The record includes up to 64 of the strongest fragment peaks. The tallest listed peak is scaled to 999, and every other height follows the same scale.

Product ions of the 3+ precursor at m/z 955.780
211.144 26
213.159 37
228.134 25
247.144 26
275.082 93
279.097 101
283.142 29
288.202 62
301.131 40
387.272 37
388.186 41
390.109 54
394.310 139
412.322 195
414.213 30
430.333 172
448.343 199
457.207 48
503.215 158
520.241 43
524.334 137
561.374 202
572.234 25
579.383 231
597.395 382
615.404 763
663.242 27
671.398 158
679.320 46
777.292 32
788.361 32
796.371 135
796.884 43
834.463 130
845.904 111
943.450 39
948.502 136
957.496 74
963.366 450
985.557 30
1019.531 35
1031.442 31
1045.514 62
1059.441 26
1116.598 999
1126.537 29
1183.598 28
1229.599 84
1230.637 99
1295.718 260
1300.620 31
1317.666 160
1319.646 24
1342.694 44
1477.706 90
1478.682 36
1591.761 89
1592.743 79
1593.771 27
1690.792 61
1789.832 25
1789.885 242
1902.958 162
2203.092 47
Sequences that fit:
  (-17.03)-QLYDC(+57.02)NWIVVNC(+57.02)SNPANYFHVIR: 99%
PTMs: cyclisation to pyroglutamate on the N-terminus, carbamidomethylation on C5 and carbamidomethylation on C12
Explained intensity: 54%
Bonds covered: 19 of 22
Source protein: 2-oxoglutarate dehydrogenase complex component E1 (ogdha, A0A8M2BJT5)
Organism: Danio rerio
Stretches of unproven order: Q1-Y3, I22-R23
What each peak is:
211.144 26 unknown
213.159 37 IV internal
228.134 25 unknown
247.144 26 unknown
275.082 93 C(+57.02)N internal
279.097 101 YD internal
283.142 29 NPA internal
288.202 62 y2+
301.131 40 NW internal
387.272 37 y3+
388.186 41 b3+
390.109 54 DC(+57.02)N internal
394.310 139 unknown
412.322 195 unknown
414.213 30 NWI internal
430.333 172 unknown
448.343 199 unknown
457.207 48 unknown
503.215 158 b4+
520.241 43 unknown
524.334 137 y4+
561.374 202 unknown
572.234 25 unknown
579.383 231 unknown
597.395 382 unknown
615.404 763 unknown
663.242 27 b5+
671.398 158 y5+
679.320 46 unknown
777.292 32 b6+
788.361 32 unknown
796.371 135 y13++
796.884 43 unknown
834.463 130 y6+
845.904 111 y14++
943.450 39 unknown
948.502 136 y7+
957.496 74 unknown
963.366 450 b7+
985.557 30 unknown
1019.531 35 y8+
1031.442 31 unknown
1045.514 62 unknown
1059.441 26 b8-NH3+
1116.598 999 y9+
1126.537 29 unknown
1183.598 28 unknown
1229.599 84 unknown
1230.637 99 y10+
1295.718 260 unknown
1300.620 31 y11-NH3+
1317.666 160 y11+
1319.646 24 unknown
1342.694 44 unknown
1477.706 90 y12+
1478.682 36 unknown
1591.761 89 y13+
1592.743 79 unknown
1593.771 27 unknown
1690.792 61 y14+
1789.832 25 unknown
1789.885 242 y15+
1902.958 162 y16+
2203.092 47 y18+

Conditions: The sample analysed here came from Danio rerio. Experimental condition: material: regenerating mandible tissue. Proteins were subjected to digestion with trypsin. Analysis was carried out on Q Exactive HF. Where isotope peaks gave a fragment's charge, it was converted to its singly charged m/z.